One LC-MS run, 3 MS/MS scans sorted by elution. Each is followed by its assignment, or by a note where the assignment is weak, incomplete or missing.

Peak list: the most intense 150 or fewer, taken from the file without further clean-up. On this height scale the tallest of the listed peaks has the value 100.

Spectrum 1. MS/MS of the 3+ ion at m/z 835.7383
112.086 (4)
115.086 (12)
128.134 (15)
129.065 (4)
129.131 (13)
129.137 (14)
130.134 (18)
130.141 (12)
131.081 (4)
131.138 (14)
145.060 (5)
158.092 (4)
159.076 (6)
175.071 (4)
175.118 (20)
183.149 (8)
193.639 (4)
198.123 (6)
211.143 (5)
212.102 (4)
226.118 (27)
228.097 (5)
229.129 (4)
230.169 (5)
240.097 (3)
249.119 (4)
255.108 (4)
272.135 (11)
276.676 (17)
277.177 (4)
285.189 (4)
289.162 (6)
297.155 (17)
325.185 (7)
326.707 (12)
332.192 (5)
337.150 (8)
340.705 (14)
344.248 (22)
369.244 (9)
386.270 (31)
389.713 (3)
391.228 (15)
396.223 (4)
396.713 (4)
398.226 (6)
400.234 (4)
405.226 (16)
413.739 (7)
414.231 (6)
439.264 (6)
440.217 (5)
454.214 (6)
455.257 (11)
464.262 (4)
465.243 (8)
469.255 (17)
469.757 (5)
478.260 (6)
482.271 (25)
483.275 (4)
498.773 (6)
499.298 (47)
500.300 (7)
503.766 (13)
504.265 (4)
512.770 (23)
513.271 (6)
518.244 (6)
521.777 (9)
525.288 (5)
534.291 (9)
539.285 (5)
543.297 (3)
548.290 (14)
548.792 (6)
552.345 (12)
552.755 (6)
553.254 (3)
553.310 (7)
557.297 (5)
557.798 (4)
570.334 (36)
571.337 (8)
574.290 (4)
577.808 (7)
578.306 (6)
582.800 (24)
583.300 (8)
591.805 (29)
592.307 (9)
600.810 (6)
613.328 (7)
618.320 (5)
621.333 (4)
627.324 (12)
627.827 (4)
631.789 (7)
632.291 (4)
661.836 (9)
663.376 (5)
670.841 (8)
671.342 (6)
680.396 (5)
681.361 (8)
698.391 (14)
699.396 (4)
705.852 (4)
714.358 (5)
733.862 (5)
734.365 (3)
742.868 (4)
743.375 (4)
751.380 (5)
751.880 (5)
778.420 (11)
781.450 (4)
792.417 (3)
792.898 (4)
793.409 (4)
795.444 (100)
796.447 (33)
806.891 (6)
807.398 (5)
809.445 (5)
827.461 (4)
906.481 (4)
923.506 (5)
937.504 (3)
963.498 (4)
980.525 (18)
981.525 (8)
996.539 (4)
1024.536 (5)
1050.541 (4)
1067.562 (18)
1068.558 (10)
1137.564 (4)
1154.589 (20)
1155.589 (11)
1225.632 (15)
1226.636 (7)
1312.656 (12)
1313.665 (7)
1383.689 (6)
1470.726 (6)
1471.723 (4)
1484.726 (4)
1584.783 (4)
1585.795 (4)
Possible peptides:
1. [TMT6plex]-RPS[Phospho]QEQSASASSGQPQAPLNR	99%
Protein's organism: Homo sapiens
Labelled peaks: imm. R-NH3 (112.09) | reporter ion (128.13) | reporter ion (129.13) | reporter ion (129.14) | reporter ion (130.13) | reporter ion (130.14) | internal SA-CO (131.08) | reporter ion (131.14) | internal SG (145.06) | y1-NH3 (158.09) | internal SA (159.08) | internal SS (175.07) | y1 (175.12) | internal PL-CO (183.15) | b1²⁺ (193.64) | internal QP-CO (198.12) | internal PL (211.14) | internal QP (226.12) | cleaved tag (230.17) | y2-NH3 (272.14) | b3-H3PO4²⁺ (276.68) | b3-H3PO4²⁺ isotope (277.18) | y2 (289.16) | internal PQA (297.16) | internal PLN (325.19) | b4-H3PO4²⁺ (340.71) | b1 (386.27) | y7-NH3²⁺ (389.71) | internal APLN (396.22) | y7²⁺ (398.23) | b5-H3PO4²⁺ (405.23) | b5²⁺ (454.21) | b6-H3PO4²⁺ (469.26) | b6-H3PO4²⁺ isotope (469.76) | y4-NH3 (482.27) | y4-NH3 isotope (483.28) | y4 (499.30) | y4 isotope (500.30) | b7-H3PO4²⁺ (512.77) | b7-H3PO4²⁺ isotope (513.27) | b6²⁺ (518.24) | b8-H3PO4²⁺ (548.29) | b8-H3PO4²⁺ isotope (548.79) | b3-H3PO4 (552.35) | b7-H2O²⁺ (552.76) | b7-H2O²⁺ isotope (553.25) | y5-NH3 (553.31) | y5 (570.33) | y5 isotope (571.34) | b9-H3PO4²⁺ (591.81) | b9-H3PO4²⁺ isotope (592.31) | internal PQAPLN (621.33) | b10-H3PO4²⁺ (627.32) | b10-H3PO4²⁺ isotope (627.83) | b9-H2O²⁺ (631.79) | b9-H2O²⁺ isotope (632.29) | b11-H3PO4²⁺ (670.84) | b11-H3PO4²⁺ isotope (671.34) | b4-H3PO4 (680.40) | y6-NH3 (681.36) | y6 (698.39) | y6 isotope (699.40) | b12-H3PO4²⁺ (714.36) | b13-H3PO4²⁺ (742.87) | b13-H3PO4²⁺ isotope (743.38) | y7-NH3 (778.42) | y7 (795.44) | y7 isotope (796.45) | b14-H3PO4²⁺ (806.89) | b14-H3PO4²⁺ isotope (807.40) | b5-H3PO4 (809.45) | y8-NH3 (906.48) | y8 (923.51) | b6-H3PO4 (937.50) | y9-NH3 (963.50) | y9 (980.53) | y9 isotope (981.53) | b7-H3PO4 (1024.54) | y10-NH3 (1050.54) | y10 (1067.56) | y10 isotope (1068.56) | y11-NH3 (1137.56) | y11 (1154.59) | y11 isotope (1155.59) | y12 (1225.63) | y12 isotope (1226.64) | y13 (1312.66) | y13 isotope (1313.67) | y14 (1383.69) | y15 (1470.73) | y15 isotope (1471.72) | b13-H3PO4 (1484.73)

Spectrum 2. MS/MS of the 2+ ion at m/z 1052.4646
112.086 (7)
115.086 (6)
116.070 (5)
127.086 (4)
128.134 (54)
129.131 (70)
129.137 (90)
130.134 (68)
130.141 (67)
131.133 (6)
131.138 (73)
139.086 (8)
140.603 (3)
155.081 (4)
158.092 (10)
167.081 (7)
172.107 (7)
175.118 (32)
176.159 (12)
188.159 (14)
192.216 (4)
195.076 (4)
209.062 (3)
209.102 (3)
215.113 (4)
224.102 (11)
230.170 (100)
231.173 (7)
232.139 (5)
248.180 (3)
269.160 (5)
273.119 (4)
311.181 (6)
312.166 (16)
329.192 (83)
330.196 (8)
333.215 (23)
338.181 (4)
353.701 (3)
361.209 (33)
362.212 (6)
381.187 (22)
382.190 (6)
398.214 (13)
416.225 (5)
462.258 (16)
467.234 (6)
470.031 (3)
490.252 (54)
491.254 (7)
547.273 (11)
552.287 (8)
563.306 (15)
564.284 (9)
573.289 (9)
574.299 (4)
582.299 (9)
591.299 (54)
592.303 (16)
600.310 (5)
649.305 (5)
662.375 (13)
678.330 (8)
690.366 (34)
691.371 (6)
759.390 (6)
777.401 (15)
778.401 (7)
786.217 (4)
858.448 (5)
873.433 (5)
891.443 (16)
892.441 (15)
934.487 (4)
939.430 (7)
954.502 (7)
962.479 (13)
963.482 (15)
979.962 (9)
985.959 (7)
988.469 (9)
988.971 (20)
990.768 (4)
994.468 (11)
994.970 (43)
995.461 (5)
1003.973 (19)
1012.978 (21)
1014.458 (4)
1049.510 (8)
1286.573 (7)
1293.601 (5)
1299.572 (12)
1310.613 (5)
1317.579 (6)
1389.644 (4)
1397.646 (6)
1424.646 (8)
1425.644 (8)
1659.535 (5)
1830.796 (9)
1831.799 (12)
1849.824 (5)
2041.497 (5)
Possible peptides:
1. [TMT6plex]-METVSNASSSSNPSS[Phospho]PGR	75%
2. [TMT6plex]-METVSNASSSSNPS[Phospho]SPGR	20%
Same sequence; the site is what is uncertain.
Protein's organism: Homo sapiens
Labelled peaks (best match): imm. R-NH3 (112.09) | internal PG-CO (127.09) | reporter ion (128.13) | reporter ion (129.13) | reporter ion (129.14) | reporter ion (130.13) | reporter ion (130.14) | reporter ion (131.13) | reporter ion (131.14) | internal PG (155.08) | y1-NH3 (158.09) | y1 (175.12) | y2-NH3 (215.11) | cleaved tag (230.17) | cleaved tag isotope (231.17) | y2 (232.14) | internal SNA (273.12) | y3-H2O (311.18) | y3-NH3 (312.17) | y3 (329.19) | y3 isotope (330.20) | a1 (333.22) | b1 (361.21) | b1 isotope (362.21) | y4-H3PO4 (398.21) | a2 (462.26) | b2 (490.25) | b2 isotope (491.25) | a3 (563.31) | b3-H2O (573.29) | y6-H3PO4 (582.30) | b3 (591.30) | b3 isotope (592.30) | a4 (662.38) | b4 (690.37) | b4 isotope (691.37) | b5-H2O (759.39) | b5 (777.40) | b5 isotope (778.40) | b6-H2O (873.43) | b6 (891.44) | b6 isotope (892.44) | a7 (934.49) | b7 (962.48) | b7 isotope (963.48) | b8 (1049.51) | b11 (1310.61) | b12 (1424.65) | b12 isotope (1425.64)

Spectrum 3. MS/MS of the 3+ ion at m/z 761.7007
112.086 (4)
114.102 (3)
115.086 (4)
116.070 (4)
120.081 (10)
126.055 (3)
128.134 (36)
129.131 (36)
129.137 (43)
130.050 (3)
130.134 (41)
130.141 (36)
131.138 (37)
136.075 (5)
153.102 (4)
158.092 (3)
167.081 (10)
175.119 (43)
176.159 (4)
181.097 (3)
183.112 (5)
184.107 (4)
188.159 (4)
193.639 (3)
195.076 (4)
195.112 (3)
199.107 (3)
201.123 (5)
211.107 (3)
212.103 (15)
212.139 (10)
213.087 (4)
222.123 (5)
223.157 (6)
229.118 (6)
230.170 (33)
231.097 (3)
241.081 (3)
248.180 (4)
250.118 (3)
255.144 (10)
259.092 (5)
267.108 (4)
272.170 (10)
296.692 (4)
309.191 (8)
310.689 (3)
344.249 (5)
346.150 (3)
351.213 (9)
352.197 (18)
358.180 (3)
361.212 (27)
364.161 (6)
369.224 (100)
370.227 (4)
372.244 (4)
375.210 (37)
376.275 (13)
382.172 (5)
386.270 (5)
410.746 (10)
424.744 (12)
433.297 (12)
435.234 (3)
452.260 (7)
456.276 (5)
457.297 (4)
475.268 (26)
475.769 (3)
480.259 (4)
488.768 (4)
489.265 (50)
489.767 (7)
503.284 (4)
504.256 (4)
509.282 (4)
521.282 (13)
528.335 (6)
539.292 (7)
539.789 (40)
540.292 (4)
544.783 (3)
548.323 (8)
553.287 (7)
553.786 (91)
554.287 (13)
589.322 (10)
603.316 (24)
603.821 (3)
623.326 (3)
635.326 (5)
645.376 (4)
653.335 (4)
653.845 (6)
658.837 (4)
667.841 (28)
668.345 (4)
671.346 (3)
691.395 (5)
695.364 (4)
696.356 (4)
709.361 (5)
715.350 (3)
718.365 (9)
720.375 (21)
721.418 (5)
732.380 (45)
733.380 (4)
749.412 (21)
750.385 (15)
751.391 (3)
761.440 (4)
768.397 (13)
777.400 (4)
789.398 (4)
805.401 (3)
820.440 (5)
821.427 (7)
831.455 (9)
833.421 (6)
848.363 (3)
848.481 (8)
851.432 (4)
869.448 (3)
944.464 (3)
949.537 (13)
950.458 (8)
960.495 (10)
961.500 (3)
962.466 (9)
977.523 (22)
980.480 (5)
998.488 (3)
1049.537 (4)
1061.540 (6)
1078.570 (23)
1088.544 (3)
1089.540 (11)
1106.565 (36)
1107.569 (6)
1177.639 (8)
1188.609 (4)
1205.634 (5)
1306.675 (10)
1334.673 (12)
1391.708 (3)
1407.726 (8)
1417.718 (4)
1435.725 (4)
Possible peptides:
1. [TMT6plex]-RSFEVEEVETPNST[Phospho]PPR	95%
Protein's organism: Homo sapiens
Labelled peaks: imm. R-NH3 (112.09) | imm. F (120.08) | reporter ion (128.13) | reporter ion (129.13) | reporter ion (129.14) | reporter ion (130.13) | reporter ion (130.14) | reporter ion (131.14) | y1-NH3 (158.09) | y1 (175.12) | internal TP-H2O (181.10) | internal PN-CO (184.11) | b1²⁺ (193.64) | internal PP (195.11) | internal TP (199.11) | internal EV-CO (201.12) | internal EV-H2O (211.11) | internal PN (212.10) | internal ET-H2O (213.09) | internal EV (229.12) | cleaved tag (230.17) | internal ET (231.10) | internal EE-H2O (241.08) | y2-NH3 (255.14) | internal EE (259.09) | y4-NH3²⁺ (267.11) | y2 (272.17) | b3²⁺ (310.69) | y3-H2O (351.21) | y3-NH3 (352.20) | y3 (369.22) | y3 isotope (370.23) | b4²⁺ (375.21) | b1 (386.27) | b5²⁺ (424.74) | y4-H3PO4 (452.26) | b2-NH3 (456.28) | b6-H2O²⁺ (480.26) | b6²⁺ (489.27) | b6²⁺ isotope (489.77) | y5-H3PO4 (539.29) | y5-H3PO4 isotope (540.29) | b7-H2O²⁺ (544.78) | b7²⁺ (553.79) | b7²⁺ isotope (554.29) | b8²⁺ (603.32) | b8²⁺ isotope (603.82) | y6-H3PO4 (653.34) | b9-H2O²⁺ (658.84) | b9²⁺ (667.84) | b9²⁺ isotope (668.35) | b10-H2O²⁺ (709.36) | b10²⁺ (718.37) | a4 (721.42) | b4-NH3 (732.38) | b4-NH3 isotope (733.38) | b4 (749.41) | y7-H3PO4 (750.39) | y7-H3PO4 isotope (751.39) | b5-NH3 (831.46) | y7 (848.36) | b5 (848.48) | y8-H3PO4 (851.43) | b6-NH3 (960.50) | b6-NH3 isotope (961.50) | b6 (977.52) | y9-H3PO4 (980.48) | a7 (1078.57) | b7-NH3 (1089.54) | b7 (1106.57) | b7 isotope (1107.57) | a8 (1177.64) | b8-NH3 (1188.61) | b8 (1205.63) | a9 (1306.68) | b9 (1334.67) | a10 (1407.73) | b10-H2O (1417.72) | b10 (1435.73)

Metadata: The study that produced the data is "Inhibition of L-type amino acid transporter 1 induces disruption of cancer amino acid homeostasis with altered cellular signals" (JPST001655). The origin of the sample is Homo sapiens. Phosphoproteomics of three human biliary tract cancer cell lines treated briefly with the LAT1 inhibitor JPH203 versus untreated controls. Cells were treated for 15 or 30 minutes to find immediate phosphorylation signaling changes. Tryptic phosphopeptides enriched by Fe(III)-IMAC, TMT 10-plex labeled, mixed, high pH C18 fractionated; nano LC-MS/MS on Q Exactive, MS2-based TMT quantitation. Sample details: material: biliary tract cancer cells; strain: KKU-055; time: 30 min; extract: Fe(III)-IMAC phosphopeptide enrichment. Protease: trypsin. Instrument = Q Exactive.